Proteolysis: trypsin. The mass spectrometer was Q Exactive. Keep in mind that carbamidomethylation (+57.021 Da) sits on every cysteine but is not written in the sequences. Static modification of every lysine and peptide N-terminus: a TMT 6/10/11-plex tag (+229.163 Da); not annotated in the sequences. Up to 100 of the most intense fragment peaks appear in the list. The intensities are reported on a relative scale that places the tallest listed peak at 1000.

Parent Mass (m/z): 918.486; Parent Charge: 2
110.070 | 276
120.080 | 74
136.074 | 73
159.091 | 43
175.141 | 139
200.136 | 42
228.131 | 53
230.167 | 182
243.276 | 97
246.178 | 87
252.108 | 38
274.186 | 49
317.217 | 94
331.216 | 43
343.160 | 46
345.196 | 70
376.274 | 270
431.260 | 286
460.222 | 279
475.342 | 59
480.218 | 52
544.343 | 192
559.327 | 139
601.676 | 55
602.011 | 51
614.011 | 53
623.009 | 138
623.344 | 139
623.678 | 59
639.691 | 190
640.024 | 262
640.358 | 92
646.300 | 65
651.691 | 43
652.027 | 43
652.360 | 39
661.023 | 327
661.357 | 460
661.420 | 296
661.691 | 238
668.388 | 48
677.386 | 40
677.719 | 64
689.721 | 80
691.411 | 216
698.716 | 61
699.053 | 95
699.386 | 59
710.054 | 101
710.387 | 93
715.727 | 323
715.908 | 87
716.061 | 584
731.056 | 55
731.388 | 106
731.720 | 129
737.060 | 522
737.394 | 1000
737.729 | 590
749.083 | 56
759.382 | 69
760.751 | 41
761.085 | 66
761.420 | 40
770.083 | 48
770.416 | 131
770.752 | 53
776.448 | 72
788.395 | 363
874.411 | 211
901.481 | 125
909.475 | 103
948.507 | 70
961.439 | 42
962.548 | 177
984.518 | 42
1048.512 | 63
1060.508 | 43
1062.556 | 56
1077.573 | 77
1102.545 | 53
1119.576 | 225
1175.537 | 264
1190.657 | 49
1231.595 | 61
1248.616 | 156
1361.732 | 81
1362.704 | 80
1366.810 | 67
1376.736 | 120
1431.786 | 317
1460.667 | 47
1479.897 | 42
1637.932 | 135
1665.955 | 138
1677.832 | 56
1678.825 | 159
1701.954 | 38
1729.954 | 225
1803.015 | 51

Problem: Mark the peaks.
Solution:
376.274	y1
475.342	y2
661.420	y3
776.448	y4
962.548	y6
1077.573	y7
1190.657	y8
1376.736	y9
345.196	b1
460.222	b2
646.300	b3
759.382	b4
874.411	b5
961.439	b6
1060.508	b7
1175.537	b8
731.388	a4
909.475	parent-H2O++
159.091	W immonium
230.167	intact tag

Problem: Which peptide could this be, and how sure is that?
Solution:
1. DDWLDSVDWVK (0.99)

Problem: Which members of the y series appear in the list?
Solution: y1, y2, y3, y4, y6, y7, y8 and y9.

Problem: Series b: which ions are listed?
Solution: b1, b2, b3, b4, b5, b6, b7 and b8.

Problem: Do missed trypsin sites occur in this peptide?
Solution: No, none.

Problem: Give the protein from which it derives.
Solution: CD2 antigen cytoplasmic tail-binding protein 2 (NEMVEDRAFT_v1g182369, A7RV94), residues 104 to 114.